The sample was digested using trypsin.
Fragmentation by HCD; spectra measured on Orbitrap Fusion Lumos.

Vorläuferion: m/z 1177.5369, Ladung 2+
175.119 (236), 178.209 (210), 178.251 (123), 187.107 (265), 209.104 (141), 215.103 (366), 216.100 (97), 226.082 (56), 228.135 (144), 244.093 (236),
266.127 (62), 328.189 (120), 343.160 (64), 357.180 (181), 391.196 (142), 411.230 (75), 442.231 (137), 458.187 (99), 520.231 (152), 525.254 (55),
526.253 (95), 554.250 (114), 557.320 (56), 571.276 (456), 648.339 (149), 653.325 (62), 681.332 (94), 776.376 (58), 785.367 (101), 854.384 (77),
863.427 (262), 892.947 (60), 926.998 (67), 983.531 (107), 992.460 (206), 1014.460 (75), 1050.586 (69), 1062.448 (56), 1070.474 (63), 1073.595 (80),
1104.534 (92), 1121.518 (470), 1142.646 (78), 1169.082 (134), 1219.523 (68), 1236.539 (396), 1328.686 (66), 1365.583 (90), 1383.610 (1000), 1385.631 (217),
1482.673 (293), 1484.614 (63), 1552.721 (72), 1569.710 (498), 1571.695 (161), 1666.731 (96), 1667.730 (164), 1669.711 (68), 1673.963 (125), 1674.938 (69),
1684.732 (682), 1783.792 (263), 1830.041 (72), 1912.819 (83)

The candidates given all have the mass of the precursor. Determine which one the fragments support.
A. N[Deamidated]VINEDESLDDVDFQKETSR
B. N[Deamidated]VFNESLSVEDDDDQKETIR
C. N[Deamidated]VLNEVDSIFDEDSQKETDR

Best fit: C

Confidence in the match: 95%
Explained peaks:
175.119  y1
187.107  a2
215.103  b2
216.100  internal SQ
226.082  internal NE-H2O
228.135  internal LN
244.093  internal NE
328.189  b3
343.160  internal NEV
357.180  internal LNE
391.196  y3
442.231  b4
458.187  internal NEVD
520.231  y4
554.250  b5-NH3
571.276  b5
648.339  y5
653.325  b6-NH3
776.376  y6
785.367  b7
854.384  b8-H2O
863.427  y7
1070.474  y18++
1482.673  y12
1569.710  y13
1666.731  y14-H2O
1667.730  y14-NH3
1684.732  y14
1783.792  y15
1912.819  y16